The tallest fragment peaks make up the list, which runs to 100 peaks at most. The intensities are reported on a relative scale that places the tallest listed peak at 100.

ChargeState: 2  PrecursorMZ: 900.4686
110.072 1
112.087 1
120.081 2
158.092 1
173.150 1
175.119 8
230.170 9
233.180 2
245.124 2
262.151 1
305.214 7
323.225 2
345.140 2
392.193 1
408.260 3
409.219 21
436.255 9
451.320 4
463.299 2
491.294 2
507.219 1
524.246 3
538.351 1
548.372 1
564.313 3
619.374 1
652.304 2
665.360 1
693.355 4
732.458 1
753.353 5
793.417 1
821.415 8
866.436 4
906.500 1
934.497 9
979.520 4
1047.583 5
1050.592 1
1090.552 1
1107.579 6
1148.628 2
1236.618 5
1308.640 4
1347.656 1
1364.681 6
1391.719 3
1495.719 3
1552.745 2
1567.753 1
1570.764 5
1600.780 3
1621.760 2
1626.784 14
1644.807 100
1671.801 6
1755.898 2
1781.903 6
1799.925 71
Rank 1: [+304.2071]-MQEQLLTQDFSR
Estimated confidence: near certain
PTMs: a TMTpro tag on the N-terminus
Monoisotopic mass: 1798.9208 Da
Error: +1.0 ppm
Explained intensity: 54%
Cleavages seen: 11 of 11
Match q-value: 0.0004
Protein: EH domain-containing protein 1 (LOC103063843, A0A9F2R9T6)
Organism: Python bivittatus
Assignments: 175.119 is y_1, 262.151 is y_2, 409.219 is y_3, 524.246 is y_4, 652.304 is y_5, 753.353 is y_6, 866.436 is y_7, 979.520 is y_8, 1107.579 is y_9, 1236.618 is y_10, 1364.681 is y_11, 436.255 is b_1, 564.313 is b_2, 693.355 is b_3, 821.415 is b_4, 934.497 is b_5, 1047.583 is b_6, 1148.628 is b_7, 1391.719 is b_9, 158.092 is y_1-NH3, 245.124 is y_2-NH3, 392.193 is y_3-NH3, 507.219 is y_4-NH3, 1090.552 is y_9-NH3, 1347.656 is y_11-NH3, 408.260 is a_1, 665.360 is a_3, 793.417 is a_4, 906.500 is a_5, 1799.925 is prec, 345.140 is int TQD, 112.087 is R-NH3 immonium, 120.081 is F immonium, 305.214 is tag ion

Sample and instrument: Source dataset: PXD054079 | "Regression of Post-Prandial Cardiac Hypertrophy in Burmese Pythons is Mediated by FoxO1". The sample analysed here came from Python bivittatus. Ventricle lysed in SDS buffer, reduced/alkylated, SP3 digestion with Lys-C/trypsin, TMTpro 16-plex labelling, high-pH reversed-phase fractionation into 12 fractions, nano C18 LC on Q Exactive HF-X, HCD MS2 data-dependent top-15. Digest: trypsin. Instrument | Q Exactive HF-X. Fragment m/z values are singly charged equivalents where a charge could be assigned, and as recorded otherwise.